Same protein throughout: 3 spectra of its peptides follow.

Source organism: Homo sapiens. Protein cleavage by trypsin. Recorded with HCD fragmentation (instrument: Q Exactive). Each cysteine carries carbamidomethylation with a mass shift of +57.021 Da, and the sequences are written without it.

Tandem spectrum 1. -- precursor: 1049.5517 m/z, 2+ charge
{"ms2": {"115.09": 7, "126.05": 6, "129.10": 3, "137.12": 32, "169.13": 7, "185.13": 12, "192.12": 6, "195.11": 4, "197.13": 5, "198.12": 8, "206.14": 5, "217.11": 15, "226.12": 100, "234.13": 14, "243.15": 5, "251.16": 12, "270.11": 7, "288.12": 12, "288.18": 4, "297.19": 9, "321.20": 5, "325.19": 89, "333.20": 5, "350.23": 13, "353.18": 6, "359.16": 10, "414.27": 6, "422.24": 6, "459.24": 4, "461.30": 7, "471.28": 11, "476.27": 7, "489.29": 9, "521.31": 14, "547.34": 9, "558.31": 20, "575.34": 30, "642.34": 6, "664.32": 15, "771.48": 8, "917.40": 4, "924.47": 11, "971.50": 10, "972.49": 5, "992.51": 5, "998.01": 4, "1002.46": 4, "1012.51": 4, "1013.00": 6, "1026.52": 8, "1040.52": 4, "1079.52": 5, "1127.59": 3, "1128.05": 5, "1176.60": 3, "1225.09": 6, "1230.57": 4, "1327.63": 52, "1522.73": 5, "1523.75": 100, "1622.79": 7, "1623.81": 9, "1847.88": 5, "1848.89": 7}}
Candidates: {"NK(+8)PQVPVPGSDISETQVER(+10)": "secure, 99%"}
Fragment annotation:
* 185.13 = y1+
* 234.13 = b2-NH3+
* 251.16 = b2+
* 325.19 = internal PQV
* 359.16 = internal ETQ
* 422.24 = internal PQVP
* 476.27 = b4+
* 521.31 = internal PQVPV
* 547.34 = a5+
* 558.31 = b5-NH3+
* 575.34 = b5+
* 642.34 = y5+
* 664.32 = y12++
* 924.47 = y17++
* 971.50 = y8+
* 1127.59 = b11+
* 1327.63 = y12+
* 1523.75 = y14+

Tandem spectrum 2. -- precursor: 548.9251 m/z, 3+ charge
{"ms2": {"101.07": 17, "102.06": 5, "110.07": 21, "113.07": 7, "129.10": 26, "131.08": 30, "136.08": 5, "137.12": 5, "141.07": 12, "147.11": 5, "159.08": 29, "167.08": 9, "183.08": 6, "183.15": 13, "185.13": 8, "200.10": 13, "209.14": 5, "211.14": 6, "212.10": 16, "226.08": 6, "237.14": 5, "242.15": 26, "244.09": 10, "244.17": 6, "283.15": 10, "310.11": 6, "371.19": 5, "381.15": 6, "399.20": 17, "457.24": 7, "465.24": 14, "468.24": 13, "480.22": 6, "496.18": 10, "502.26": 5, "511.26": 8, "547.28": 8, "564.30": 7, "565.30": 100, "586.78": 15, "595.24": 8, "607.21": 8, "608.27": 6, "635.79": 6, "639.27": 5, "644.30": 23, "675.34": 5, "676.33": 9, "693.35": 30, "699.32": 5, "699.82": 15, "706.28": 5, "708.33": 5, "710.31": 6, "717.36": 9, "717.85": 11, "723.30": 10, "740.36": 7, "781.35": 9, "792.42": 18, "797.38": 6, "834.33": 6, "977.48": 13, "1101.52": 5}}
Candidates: {"ASAQDAGDHVQPPEGR(+10)": "secure, 99%"}
Fragment annotation:
* 101.07 = immonium Q
* 102.06 = immonium E
* 110.07 = immonium H
* 131.08 = a2+
* 141.07 = b2-H2O+
* 159.08 = b2+
* 185.13 = y1+
* 200.10 = internal AQ
* 209.14 = internal HV-CO
* 212.10 = b3-H2O+
* 237.14 = internal HV
* 242.15 = y2+
* 244.09 = internal QD
* 283.15 = y5++
* 310.11 = internal GDH
* 371.19 = y3+
* 381.15 = internal AGDH
* 465.24 = y8++
* 468.24 = y4+
* 480.22 = internal DHVQ
* 565.30 = y5+
* 586.78 = y11++
* 635.79 = y12-NH3++
* 644.30 = y12++
* 675.34 = y6-H2O+
* 676.33 = y6-NH3+
* 693.35 = y6+
* 699.32 = y13-H2O++
* 699.82 = y13-NH3++
* 708.33 = y13++
* 792.42 = y7+
* 1101.52 = y10+

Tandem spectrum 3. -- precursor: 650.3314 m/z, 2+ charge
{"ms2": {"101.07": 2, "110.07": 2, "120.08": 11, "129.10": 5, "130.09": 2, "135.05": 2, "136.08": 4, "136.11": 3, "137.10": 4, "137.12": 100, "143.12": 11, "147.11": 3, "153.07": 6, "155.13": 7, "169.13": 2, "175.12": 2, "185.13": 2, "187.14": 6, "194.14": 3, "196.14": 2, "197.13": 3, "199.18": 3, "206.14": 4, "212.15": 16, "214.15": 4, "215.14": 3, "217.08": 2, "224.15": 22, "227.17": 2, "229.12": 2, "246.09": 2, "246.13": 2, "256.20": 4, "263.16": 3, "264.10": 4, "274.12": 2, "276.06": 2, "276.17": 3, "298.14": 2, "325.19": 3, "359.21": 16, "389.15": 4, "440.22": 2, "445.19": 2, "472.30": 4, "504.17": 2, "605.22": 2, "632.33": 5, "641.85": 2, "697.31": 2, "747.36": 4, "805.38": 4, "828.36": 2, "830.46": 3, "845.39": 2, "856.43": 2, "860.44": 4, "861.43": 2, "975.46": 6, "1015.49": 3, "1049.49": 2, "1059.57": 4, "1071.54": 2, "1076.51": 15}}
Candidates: {"SK(+8)TDLDCIFGK(+8)": "secure, 99%"}
Fragment annotation:
* 120.08 = immonium F
* 137.12 = y1-H2O+
* 155.13 = y1+
* 194.14 = y2-H2O+
* 206.14 = b2-H2O+
* 212.15 = y2+
* 224.15 = b2+
* 325.19 = b3+
* 359.21 = y3+
* 389.15 = internal LDC
* 440.22 = b4+
* 445.19 = internal TDLD
* 472.30 = y4+
* 504.17 = internal DLDC
* 632.33 = y5+
* 747.36 = y6+
* 828.36 = b7+
* 860.44 = y7+
* 975.46 = y8+
* 1076.51 = y9+

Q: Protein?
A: PIN2/TERF1-interacting telomerase inhibitor 1 (PINX1, Q96BK5).

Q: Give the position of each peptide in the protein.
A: SKTDLDCIFGK (139-149), NKPQVPVPGSDISETQVER (191-209), ASAQDAGDHVQPPEGR (272-287).

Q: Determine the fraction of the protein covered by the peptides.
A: 46 of 328 residues covered (14%).